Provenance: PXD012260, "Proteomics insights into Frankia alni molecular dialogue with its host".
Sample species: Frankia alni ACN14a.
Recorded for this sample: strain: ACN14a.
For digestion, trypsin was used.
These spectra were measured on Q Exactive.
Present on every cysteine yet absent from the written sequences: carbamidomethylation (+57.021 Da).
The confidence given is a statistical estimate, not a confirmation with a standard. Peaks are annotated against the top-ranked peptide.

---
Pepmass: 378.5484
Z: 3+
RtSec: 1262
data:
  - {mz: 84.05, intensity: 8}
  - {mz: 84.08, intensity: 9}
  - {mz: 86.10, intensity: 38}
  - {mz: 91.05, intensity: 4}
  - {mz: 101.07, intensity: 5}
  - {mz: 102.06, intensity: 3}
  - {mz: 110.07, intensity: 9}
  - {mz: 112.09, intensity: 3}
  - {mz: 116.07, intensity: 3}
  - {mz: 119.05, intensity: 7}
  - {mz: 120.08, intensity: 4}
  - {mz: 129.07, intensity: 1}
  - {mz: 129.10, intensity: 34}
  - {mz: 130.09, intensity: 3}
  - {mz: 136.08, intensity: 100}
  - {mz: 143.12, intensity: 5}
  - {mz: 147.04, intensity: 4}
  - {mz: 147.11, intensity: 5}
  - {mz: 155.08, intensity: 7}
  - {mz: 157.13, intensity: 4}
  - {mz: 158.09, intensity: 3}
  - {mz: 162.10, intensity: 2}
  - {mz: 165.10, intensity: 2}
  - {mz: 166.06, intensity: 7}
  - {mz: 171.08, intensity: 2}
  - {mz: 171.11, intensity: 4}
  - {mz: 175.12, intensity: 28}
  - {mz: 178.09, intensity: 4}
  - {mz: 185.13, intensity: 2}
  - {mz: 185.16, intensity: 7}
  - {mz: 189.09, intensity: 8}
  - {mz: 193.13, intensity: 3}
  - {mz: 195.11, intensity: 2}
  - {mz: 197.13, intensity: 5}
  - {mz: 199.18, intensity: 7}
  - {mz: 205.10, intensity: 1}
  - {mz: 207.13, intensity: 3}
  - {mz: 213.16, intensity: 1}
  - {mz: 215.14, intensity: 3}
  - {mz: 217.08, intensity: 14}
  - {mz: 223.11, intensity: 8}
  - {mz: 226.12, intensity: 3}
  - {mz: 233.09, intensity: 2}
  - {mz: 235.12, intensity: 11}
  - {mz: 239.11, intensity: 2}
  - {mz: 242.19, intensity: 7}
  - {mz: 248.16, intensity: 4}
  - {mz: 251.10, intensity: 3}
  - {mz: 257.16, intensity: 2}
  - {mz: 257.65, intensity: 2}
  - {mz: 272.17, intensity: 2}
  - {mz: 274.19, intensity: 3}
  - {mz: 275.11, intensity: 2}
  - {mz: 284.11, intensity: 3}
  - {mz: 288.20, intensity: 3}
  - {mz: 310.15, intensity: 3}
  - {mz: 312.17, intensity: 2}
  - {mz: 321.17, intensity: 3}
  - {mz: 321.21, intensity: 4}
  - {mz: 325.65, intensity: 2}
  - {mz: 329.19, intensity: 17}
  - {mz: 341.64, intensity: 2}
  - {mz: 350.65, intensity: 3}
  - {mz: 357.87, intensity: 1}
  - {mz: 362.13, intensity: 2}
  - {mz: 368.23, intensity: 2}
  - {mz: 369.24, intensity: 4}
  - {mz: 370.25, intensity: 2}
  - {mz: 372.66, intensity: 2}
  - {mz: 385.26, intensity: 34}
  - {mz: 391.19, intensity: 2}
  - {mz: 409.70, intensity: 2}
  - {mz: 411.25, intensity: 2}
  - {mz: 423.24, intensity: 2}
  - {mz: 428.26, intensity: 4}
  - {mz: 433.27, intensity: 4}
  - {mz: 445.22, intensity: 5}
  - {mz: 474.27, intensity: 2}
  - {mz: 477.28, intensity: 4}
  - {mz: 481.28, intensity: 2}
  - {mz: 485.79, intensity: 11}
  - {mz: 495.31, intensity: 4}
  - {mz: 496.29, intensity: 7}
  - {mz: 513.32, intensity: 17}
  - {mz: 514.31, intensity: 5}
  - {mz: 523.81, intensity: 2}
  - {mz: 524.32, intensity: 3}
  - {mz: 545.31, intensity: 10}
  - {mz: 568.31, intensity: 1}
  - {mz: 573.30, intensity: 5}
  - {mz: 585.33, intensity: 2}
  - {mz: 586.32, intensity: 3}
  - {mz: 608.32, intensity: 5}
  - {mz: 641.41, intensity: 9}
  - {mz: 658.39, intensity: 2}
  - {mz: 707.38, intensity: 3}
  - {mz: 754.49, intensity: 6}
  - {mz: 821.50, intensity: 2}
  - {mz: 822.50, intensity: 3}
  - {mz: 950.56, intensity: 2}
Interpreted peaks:
136.08 immonium Y
86.10 immonium L/I
385.26 y3
175.12 y1
513.32 y4
217.08 int. SE
485.79 y8++
84.08 immonium K-NH3
641.41 y5
84.05 immonium E-H2O
223.11 a2
189.09 int. SE-CO
242.19 int. LK
496.29 y4-NH3
754.49 y6
101.07 immonium Q
369.24 y6-NH3++
477.28 y8-NH3++
321.21 y5++
495.31 y4-H2O
433.27 y7-H2O++
102.06 immonium E
158.09 y1-NH3
193.13 y3++
288.20 y2
226.12 int. QP
112.09 immonium R-NH3
251.10 b2
370.25 int. LKQ
362.13 b3-H2O
233.09 b2-H2O
368.23 y3-NH3
257.16 y4++
Top candidate: YSELKQPLR
Conf.: near certain
Alternatives: -
Formula: C51H84N14O15
Calculated mass: 1132.6241 Da
Explained intensity: 56%
Protein's organism: Frankia alni
Neutral mass: 1132.623 Da
Order not fixed by the main ion series: none
Likely also present: THAIGQVVPGR (3+, m/z 378.88): b2 239.11, b3 310.15, y3 329.19, b4 423.24, y4 428.26, b6 608.32